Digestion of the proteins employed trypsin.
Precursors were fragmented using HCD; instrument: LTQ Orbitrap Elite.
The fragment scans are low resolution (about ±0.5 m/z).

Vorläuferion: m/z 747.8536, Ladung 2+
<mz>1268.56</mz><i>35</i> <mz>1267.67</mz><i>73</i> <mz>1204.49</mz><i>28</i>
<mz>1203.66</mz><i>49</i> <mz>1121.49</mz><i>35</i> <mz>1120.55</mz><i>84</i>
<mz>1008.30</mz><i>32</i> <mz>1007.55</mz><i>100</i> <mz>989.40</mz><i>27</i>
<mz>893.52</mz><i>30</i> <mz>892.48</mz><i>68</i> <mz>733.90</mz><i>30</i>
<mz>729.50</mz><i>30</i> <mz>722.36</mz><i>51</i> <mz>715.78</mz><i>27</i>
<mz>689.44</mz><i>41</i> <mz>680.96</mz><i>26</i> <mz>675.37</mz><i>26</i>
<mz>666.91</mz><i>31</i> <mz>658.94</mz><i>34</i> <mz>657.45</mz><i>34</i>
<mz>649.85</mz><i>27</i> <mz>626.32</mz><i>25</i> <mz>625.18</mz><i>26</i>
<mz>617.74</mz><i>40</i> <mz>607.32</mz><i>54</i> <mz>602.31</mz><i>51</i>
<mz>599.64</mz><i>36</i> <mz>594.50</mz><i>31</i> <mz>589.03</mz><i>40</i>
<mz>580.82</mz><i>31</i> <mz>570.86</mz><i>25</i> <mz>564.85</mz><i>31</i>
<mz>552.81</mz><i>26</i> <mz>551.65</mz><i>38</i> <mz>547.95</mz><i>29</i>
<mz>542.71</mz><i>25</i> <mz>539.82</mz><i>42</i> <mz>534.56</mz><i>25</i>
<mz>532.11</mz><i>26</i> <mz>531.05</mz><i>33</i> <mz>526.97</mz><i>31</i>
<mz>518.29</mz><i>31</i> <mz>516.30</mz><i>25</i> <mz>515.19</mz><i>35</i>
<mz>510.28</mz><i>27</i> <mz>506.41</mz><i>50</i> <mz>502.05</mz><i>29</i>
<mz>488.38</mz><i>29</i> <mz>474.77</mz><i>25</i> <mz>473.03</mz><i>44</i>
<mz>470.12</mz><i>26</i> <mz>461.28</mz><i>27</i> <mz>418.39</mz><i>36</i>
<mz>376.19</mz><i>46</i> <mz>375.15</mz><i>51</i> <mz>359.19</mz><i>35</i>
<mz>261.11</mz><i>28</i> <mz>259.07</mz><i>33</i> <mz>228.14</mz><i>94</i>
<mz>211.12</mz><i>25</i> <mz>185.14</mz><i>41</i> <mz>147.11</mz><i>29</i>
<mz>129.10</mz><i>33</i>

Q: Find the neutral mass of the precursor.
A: It comes to 1493.693 Da, via (m/z − 1.00728) × 2.

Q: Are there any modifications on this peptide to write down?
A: Yes. Present: oxidation on M3.

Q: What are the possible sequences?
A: VQM(ox)LDGIDTEETK (confidence 99%)

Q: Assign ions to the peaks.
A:
- 1007.55: y9
- 228.14: b2
- 1120.55: y10
- 1267.67: y11
- 892.48: y8
- 607.32: y5
- 722.36: y6
- 375.15: b3
- 506.41: y4
- 418.39: y7^2+
- 1121.49: y10 iso1
- 1268.56: y11 iso1
- 129.10: y1-H2O
- 893.52: y8 iso1
- 147.11: y1
- 488.38: b4
- 989.40: b9
- 211.12: b2-NH3